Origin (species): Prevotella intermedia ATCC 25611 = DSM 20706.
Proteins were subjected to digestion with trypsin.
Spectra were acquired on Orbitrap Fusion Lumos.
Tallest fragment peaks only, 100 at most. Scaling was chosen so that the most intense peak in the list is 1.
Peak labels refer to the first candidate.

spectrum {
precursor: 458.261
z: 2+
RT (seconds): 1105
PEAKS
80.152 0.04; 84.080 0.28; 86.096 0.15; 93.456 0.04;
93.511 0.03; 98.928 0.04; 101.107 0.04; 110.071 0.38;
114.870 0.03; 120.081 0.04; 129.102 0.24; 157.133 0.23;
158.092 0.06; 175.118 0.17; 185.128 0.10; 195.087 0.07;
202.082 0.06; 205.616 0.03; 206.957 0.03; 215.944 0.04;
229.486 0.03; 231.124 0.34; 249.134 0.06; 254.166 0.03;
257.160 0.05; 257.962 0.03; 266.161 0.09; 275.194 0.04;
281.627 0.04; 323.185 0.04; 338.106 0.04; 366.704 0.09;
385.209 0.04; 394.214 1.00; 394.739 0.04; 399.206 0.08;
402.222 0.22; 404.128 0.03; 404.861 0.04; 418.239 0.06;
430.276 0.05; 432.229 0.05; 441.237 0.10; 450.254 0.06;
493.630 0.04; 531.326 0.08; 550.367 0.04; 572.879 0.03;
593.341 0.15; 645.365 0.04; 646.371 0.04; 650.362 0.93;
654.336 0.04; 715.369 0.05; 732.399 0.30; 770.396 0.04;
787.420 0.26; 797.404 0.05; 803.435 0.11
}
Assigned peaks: 175.118 = y1, 430.276 = y4, 593.341 = y5, 650.362 = y6, 787.420 = y7, 394.214 = y7^2, 266.161 = b2, 323.185 = b3, 158.092 = y1-17, 257.160 = y2-17, 770.396 = y7-17, 249.134 = b2-17, 101.107 = a1, 195.087 = internal HG, 84.080 = imm K-17, 110.071 = imm H
Peptide call: KHGYGVVR (prob. 99%)
Formula: C41H66N14O10
Calculated mass: 914.5086 Da
Cleavages seen: 5 of 7
Protein: Methionine aminopeptidase (map, A0A0T7ANJ6)
Location: 193-200
Protein's organism: Prevotella intermedia
Observed mass: 914.507 Da
Stretches of unproven order: G5-V7